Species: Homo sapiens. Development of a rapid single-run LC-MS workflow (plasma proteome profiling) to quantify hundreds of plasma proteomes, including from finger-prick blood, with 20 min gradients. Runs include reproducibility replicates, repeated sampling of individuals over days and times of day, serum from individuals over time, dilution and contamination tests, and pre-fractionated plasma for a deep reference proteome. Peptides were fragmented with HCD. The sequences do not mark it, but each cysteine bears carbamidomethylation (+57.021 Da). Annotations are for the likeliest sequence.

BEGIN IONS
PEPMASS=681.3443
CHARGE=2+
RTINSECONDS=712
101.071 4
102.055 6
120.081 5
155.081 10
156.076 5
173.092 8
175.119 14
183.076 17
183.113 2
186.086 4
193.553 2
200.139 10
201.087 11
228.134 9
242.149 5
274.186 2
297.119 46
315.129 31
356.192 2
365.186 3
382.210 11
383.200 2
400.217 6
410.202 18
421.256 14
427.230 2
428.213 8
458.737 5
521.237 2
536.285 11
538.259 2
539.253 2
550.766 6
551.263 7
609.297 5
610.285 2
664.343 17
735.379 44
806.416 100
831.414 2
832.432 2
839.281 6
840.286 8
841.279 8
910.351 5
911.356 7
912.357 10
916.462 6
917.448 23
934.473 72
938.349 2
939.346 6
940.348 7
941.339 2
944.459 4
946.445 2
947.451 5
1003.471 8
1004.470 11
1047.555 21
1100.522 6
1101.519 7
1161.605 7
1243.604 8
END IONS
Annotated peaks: 175.119: y1 +R, 274.186: y2 +V, 421.256: y3 +F, 536.285: y4 +D, 664.343: y5 +Q, 735.379: y6 +A, 806.416: y7 +A, 934.473: y8 +Q, 1047.555: y9 +L, 1161.605: y10 +N, 201.087: b2 +EA, 315.129: b3 +N, 428.213: b4 +L, 916.462: y8-H2O, 917.448: y8-NH3, 458.737: y8-H2O(2+), 183.076: b2-H2O, 297.119: b3-H2O, 410.202: b4-H2O, 538.259: b5-H2O, 609.297: b6-H2O, 610.285: b6-NH3, 102.055: a1, 173.092: a2, 400.217: a4, 186.086: internal AN, 200.139: internal NL-CO, 228.134: internal NL, 242.149: internal LQ, 356.192: internal NLQ, 427.230: internal ANLQ, 101.071: imm(Q), 120.081: imm(F)
Interpretation: EANLQAAQDFVR, probability 99%
Elemental formula: C58H92N18O20; Intensity explained: 76%; Bonds covered: 10 of 11; Protein: Inter-alpha-trypsin inhibitor heavy chain H1 (ITIH1, P19827); Protein's organism: Homo sapiens; Neutral mass: 1360.674 Da; Order not fixed by the main ion series: E1-A2